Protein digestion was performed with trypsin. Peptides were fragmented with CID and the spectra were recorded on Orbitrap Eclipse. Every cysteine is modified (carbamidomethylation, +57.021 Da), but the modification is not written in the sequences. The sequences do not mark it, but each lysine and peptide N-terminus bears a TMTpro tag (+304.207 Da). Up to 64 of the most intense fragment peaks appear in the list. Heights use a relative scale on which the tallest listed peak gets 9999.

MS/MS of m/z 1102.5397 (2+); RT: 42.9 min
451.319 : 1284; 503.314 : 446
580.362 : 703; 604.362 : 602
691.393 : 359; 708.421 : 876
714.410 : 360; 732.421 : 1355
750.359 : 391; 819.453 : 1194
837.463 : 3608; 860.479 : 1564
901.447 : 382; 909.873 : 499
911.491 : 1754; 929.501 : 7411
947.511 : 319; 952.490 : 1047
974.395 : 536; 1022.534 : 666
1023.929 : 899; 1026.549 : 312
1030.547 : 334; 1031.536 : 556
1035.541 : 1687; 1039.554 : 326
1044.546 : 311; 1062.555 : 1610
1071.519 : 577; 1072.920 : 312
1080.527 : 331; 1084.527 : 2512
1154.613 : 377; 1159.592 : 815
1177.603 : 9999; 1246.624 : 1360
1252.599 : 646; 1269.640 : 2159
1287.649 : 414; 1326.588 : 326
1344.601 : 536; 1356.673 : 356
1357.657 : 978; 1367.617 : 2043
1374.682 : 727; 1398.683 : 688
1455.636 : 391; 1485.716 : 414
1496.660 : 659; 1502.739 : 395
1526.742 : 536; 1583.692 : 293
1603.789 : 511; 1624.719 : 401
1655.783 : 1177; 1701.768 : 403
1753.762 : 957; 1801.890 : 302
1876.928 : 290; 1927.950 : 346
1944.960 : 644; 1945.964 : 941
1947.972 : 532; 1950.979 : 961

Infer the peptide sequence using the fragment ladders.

The precursor has m/z 1102.5397 and charge 2+, which gives a neutral mass of 2203.065 Da.

Series: y; read from: C-terminus; start: water plus a proton (19.018):
y1 451.319: +432.301 = K(+304.21)
y2 580.362: +129.043 = E
y3 708.421: +128.059 = Q
y4 837.463: +129.042 = E
y5 952.490: +115.027 = D
y7 1177.603: +225.113 = a gap that may be P + Q (this step gives no order)
y8 1344.601: +166.998 = S(+79.97)
y 1701.768: +357.167 = a gap (residues unknown)
MH+ exceeds the last y ion by 502.30, corresponding to a gap that may be P + T, after taking off the terminal +304.21 (this step gives no order)

b series, read from the N-terminus, beginning at a proton (1.007):
b2 503.314: +502.307 = a gap that may be P + T, after taking off the terminal +304.21 (this step gives no order)
b3 604.362: +101.048 = T
b4 732.421: +128.059 = Q
b5 860.479: +128.058 = Q
b 1252.599: +392.120 = a gap (residues unknown)
b 1367.617: +115.018 = D
b 1496.660: +129.043 = E
b 1624.719: +128.059 = Q
b 1753.762: +129.043 = E
Subtracting water and the last b ion from MH+: 432.30 = K(+304.21)

The steps fix [502.307 Da]TQQS[Phospho][225.113 Da]DEQEK, where a mass stands for residues that they leave open.

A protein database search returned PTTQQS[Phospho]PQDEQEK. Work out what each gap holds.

502.307 = [TMTpro]-PT (calculated 502.308)
225.113 = PQ (calculated 225.111)
Total: 2203.066 Da calculated, 2203.065 Da from the precursor.

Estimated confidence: secure, 99%
Assigned peaks: y7 1177.603, b6-H3PO4 929.501, y4 837.463, b9-H3PO4 1269.640, b9 1367.617, b5 860.479, y8-H3PO4 1246.624, b4 732.421, y1 451.319, y4-H2O 819.453, b12-H3PO4 1655.783, y5 952.490, b12 1753.762, y3 708.421, y7-H2O 1159.592, y9-H3PO4 1374.682, y2 580.362, b10-H3PO4 1398.683, b10 1496.660, b8 1252.599, b3 604.362, y8 1344.601, b11-H3PO4 1526.742, y11-H3PO4 1603.789, b2 503.314, y11 1701.768, b11 1624.719, y10-H3PO4 1502.739, y9-NH3 1455.636, b8-H3PO4 1154.613, b4-H2O 714.410, y3-NH3 691.393, y8-H2O 1326.588, b7-H3PO4 1026.549, y10-NH3 1583.692